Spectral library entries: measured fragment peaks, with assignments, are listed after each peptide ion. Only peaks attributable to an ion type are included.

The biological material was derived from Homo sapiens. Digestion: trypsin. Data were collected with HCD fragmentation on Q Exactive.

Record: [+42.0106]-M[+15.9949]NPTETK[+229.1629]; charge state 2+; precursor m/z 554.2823
162.058; 9.11 "a1"
171.113; 18.68 "int(PT-CO)"
181.097; 10.55 "int(PT-H2O)"
184.108; 4.03 "int(NP-CO)"
190.053; 89.31 "b1"
199.108; 15.01 "int(PT)"
212.103; 13.79 "int(NP)"
213.087; 7.50 "int(TE-H2O)"
230.170; 83.84 "whole tag"
231.098; 9.33 "int(TE)"
240.098; 13.22 "b2-CH4SO"
286.086; 3.47 "b2-H2O"
304.097; 11.32 "b2"
345.202; 3.05 "y4-H2O^2"
358.265; 12.35 "y1-H2O"
376.276; 80.66 "y1"
393.732; 5.15 "y5-H2O^2"
402.737; 18.62 "y5^2"
459.315; 7.97 "y2-H2O"
477.324; 100.00 "y2"
588.357; 33.45 "y3-H2O"
606.366; 70.65 "y3"
689.408; 18.99 "y4-H2O"
707.414; 65.38 "y4"
786.457; 5.12 "y5-H2O"
804.469; 48.39 "y5"
918.508; 4.52 "y6"
Confidence: 99%

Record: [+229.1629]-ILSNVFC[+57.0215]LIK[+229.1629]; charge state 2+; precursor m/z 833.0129
120.081; 8.98 "immonium F"
202.083; 2.42 "int(SN)"
230.171; 100.00 "whole tag"
301.151; 1.95 "int(SNV)"
308.107; 2.56 "int(FC[+57.0215])"
315.167; 1.61 "int(LSN)"
315.260; 34.52 "a1"
343.255; 49.27 "b1"
376.276; 53.61 "y1"
456.339; 28.56 "b2"
489.361; 25.56 "y2"
515.378; 3.01 "a3"
525.359; 2.36 "b3-H2O"
543.371; 14.39 "b3"
602.445; 13.77 "y3"
629.419; 5.17 "a4"
639.402; 2.05 "b4-H2O"
657.414; 26.68 "b4"
728.488; 9.48 "a5"
756.483; 22.92 "b5"
762.477; 15.03 "y4"
824.504; 3.06 "prec-NH3^2"
875.553; 1.99 "a6"
903.551; 12.94 "b6"
909.545; 20.36 "y5"
1008.612; 5.58 "y6"
1035.587; 7.85 "a7"
1063.579; 16.71 "b7"
1122.658; 8.17 "y7"
1148.673; 2.47 "a8"
1176.667; 10.48 "b8"
1209.686; 10.46 "y8"
1289.754; 9.86 "b9"
1322.775; 13.53 "y9"
Confidence: 99%